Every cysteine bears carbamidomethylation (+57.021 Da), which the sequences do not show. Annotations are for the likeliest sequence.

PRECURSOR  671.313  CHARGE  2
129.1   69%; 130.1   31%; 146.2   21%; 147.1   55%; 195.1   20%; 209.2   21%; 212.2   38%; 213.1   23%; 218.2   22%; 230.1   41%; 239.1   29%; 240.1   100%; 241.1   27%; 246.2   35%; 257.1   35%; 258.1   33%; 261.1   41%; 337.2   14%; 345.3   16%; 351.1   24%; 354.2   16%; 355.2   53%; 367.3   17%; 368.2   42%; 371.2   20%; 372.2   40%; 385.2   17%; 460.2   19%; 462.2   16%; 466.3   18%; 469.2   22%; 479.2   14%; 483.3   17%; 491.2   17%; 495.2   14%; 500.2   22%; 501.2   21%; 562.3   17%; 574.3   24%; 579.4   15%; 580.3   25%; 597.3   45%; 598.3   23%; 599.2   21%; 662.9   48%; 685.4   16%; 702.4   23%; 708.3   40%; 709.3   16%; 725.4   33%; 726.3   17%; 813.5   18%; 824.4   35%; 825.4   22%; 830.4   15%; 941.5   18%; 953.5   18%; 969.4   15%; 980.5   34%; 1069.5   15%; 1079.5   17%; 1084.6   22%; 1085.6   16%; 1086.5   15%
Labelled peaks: 129.1 y1-H2O, 147.1 y1, 218.2 y2, 230.1 a2, 240.1 b2-H2O, 337.2 y3-H2O, 355.2 y3, 371.2 b3-H2O, 372.2 b3-NH3, 483.3 y4, 500.2 b4-H2O, 580.3 y5-NH3, 597.3 y5, 598.3 y5 isotope, 725.4 y6, 726.3 y6 isotope, 824.4 y7, 825.4 y7 isotope, 953.5 y8, 969.4 b8-H2O, 1084.6 y9, 1085.6 y9 isotope
Hits:
1. QEMEVQNQHAK	0.99
Theoretical neutral mass: 1340.6143 Da
Matched intensity: 43%
Backbone bonds with an ion: 9 of 10
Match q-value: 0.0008
Organism: Homo sapiens
Observed mass: 1340.611 Da
Residues whose order the peaks leave open: Q1-E2

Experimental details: The sample was prepared from Homo sapiens. Cleaved with trypsin. Spectra were recorded on Q Exactive HF using HCD fragmentation. Fragment tolerance: 0.5 m/z.